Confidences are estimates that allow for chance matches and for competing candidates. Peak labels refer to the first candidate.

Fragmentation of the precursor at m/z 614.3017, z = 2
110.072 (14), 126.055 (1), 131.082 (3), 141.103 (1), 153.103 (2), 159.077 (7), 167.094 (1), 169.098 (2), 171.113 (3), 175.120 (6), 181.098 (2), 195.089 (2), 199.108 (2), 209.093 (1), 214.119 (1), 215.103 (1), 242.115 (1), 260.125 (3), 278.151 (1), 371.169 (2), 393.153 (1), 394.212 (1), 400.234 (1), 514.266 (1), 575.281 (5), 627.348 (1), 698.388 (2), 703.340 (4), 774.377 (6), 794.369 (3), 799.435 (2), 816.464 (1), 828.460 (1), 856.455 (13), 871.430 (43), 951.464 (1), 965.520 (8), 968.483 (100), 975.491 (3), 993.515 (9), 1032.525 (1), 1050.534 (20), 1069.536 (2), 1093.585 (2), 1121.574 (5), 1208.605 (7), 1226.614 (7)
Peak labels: 175.120 is y1 | 575.281 is y5 | 703.340 is y6 | 774.377 is y7 | 871.430 is y8 | 968.483 is y9 | 1069.536 is y10 | 159.077 is b2 | 260.125 is b3 | 951.464 is y9-NH3 | 242.115 is b3-H2O | 131.082 is a2 | 141.103 is int. PA-CO | 169.098 is int. PA | 171.113 is int. TP-CO | 181.098 is int. TP-H2O | 199.108 is int. TP | 394.212 is int. PPAQ
Sequences that fit: {"SATPPAQSPTDR": "99%"}
Modified residues: none
Elemental formula: C50H82N16O20
Precursor error: -0.2 ppm
Matched intensity: 63%
Backbone bonds with an ion: 7 of 11
Source protein: Aminotransferase (SRIMR7_22210, A0ABY3Z8T3)
Position in protein: 5-16
Organism: Streptomyces rimosus
Precursor neutral mass: 1226.589 Da
Termini: one end was not made by the enzyme
Residues whose order the peaks leave open: S1-A2, S8-D11

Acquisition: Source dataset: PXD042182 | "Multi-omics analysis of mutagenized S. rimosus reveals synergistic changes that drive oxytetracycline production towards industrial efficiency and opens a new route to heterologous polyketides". Species: Streptomyces rimosus subsp. rimosus. Experimental condition: material: cells. The sample was digested using trypsin. The experiment used Q Exactive HF as its mass spectrometer. Note that fragments of known charge are reported as if singly charged.